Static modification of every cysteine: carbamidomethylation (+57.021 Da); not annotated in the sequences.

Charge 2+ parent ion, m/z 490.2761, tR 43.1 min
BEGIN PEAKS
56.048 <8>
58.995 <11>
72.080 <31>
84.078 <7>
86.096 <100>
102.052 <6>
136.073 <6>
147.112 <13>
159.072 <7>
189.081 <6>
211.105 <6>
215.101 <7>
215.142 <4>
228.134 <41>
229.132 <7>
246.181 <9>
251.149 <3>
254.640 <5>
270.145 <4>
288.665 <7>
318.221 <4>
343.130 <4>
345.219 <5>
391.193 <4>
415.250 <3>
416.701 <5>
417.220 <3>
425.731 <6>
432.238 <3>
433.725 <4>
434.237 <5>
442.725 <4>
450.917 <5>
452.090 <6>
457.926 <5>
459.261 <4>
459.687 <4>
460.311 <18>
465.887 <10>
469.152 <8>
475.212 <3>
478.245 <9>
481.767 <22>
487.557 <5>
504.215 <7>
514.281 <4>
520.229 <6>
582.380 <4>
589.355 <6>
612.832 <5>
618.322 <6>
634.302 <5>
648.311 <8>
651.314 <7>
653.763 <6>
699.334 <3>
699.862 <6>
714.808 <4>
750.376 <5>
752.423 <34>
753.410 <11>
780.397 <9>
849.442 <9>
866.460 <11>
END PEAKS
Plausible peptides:
#1 LNYELTVK, 99%
Modifications: none; Molecular formula: C45H74N10O14; Mass error: -1.0 ppm; Backbone bonds with an ion: 6 of 7; Source protein: glutathione transferase (L484_009075, W9QWQ9); Location: 115-122; Neutral mass: 978.538 Da; Order not fixed by the main ion series: L5-T6
Labelled peaks: y1 = 147.112, y2 = 246.181, y4 = 460.311, y5 = 589.355, y6 = 752.423, y7 = 866.460, b2 = 228.134, b3 = 391.193, y7-NH3 = 849.442, b2-NH3 = 211.105, p-NH3++ = 481.767, imm(V) = 72.080, imm(L/I) = 86.096, imm(Y) = 136.073

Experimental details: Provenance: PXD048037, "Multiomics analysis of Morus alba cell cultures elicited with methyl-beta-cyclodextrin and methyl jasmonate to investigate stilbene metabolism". Sample: Morus alba. Experimental condition: material: suspension culture cells; extract: total protein, phenol extraction, tryptic digest. Peptides were produced with trypsin as the protease. Precursors were fragmented using CID; instrument: 6550 iFunnel Q-TOF LC/MS.